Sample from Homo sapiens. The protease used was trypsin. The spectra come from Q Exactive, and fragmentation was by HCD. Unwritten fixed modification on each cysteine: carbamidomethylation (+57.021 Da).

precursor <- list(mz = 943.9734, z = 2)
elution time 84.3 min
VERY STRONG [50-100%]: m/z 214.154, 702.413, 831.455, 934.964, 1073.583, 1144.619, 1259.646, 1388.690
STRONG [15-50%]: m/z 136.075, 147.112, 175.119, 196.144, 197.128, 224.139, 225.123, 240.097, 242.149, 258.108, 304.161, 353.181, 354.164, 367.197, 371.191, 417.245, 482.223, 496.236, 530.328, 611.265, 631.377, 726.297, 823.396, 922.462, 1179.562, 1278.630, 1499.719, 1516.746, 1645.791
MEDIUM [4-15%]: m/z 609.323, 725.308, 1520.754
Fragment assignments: none made
Rank 1: not identified